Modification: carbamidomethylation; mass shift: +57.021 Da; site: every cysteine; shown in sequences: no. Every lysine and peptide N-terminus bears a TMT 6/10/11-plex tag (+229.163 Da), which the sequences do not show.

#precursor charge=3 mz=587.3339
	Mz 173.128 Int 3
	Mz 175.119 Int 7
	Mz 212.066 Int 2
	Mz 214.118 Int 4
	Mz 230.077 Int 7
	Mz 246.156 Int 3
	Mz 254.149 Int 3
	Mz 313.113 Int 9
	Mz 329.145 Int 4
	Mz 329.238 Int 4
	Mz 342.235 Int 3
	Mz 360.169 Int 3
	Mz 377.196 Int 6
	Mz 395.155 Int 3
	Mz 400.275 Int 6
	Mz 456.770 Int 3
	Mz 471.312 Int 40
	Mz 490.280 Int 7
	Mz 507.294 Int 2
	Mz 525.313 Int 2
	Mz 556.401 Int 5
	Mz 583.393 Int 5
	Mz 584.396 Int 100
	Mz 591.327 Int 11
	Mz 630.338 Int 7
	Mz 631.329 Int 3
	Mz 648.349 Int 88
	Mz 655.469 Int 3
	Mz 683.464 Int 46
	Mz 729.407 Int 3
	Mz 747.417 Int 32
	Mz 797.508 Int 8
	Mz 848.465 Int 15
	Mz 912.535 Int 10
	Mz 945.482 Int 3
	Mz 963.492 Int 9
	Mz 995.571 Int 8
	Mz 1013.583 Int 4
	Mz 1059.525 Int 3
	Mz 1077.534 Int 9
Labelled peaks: 175.119 = y1 +R, 246.156 = y2 +A, 377.196 = y3 +M, 490.280 = y4 +L, 591.327 = y5 +T, 648.349 = y6 +G, 747.417 = y7 +V, 848.465 = y8 +T, 963.492 = y9 +D, 1077.534 = y10 +N, 329.238 = b1 +V, 400.275 = b2 +A, 471.312 = b3 +A, 584.396 = b4 +L, 683.464 = b5 +V, 797.508 = b6 +N, 912.535 = b7 +D, 1013.583 = b8 +T, 360.169 = y3-NH3, 630.338 = y6-H2O, 729.407 = y7-H2O, 945.482 = y9-H2O, 1059.525 = y10-H2O, 995.571 = b8-H2O, 556.401 = a4, 655.469 = a5, 214.118 = internal VN, 230.077 = internal ND, 329.145 = internal VND
Rank 1: VAALVNDTVGTLMAR (prob. 99%)
Molecular formula: C73[13C]4H135N20[15N]O23S
Theoretical neutral mass: 1758.9865 Da
Mass error: -3.8 ppm
Intensity explained: 92%

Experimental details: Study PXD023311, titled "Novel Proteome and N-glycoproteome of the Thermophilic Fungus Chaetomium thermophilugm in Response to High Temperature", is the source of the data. Sample organism: Thermochaetoides thermophila. Sample details: strain: CGMCC 3.17990; material: mycelium; medium: CCM medium; time: 3 days growth; temperature: 30, 50 and 55 °C mixed in one TMT set; fraction: 11. Protein digestion was performed with trypsin. Spectra were recorded on Q Exactive Plus using HCD fragmentation.